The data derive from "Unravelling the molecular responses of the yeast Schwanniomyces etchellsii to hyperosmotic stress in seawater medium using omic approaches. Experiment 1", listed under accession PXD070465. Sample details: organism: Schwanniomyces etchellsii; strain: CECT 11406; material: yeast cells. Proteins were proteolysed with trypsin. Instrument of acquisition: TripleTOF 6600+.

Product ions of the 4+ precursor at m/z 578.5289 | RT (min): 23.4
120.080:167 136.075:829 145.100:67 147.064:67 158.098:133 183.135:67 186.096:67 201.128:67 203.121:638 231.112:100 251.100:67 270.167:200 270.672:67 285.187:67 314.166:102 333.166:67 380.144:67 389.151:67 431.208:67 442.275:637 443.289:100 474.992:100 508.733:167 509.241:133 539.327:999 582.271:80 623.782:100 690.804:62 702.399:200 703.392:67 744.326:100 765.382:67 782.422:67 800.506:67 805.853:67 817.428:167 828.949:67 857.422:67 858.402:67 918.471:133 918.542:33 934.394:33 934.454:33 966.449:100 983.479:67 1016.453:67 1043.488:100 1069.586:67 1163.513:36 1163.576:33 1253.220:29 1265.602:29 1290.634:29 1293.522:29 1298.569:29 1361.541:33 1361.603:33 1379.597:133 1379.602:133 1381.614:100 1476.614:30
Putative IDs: {"MVPSKPM[Oxidation]C[Carbamidomethyl]VEAFTDYPPLGR": 0.80, "M[Oxidation]VPSKPMC[Carbamidomethyl]VEAFTDYPPLGR": 0.10}
Precursor neutral mass: 2310.086 Da
What each peak is, assuming the first:
- 539.327: y5
- 136.075: imm Y
- 203.121: a2
- 442.275: y4
- 270.167: y5++
- 702.399: y6
- 120.080: imm F
- 817.428: y7
- 918.471: y8
- 231.112: b2
- 623.782: b11++
- 380.144: int(TDY)
- 983.479: y17-H2O++
- 1265.602: y11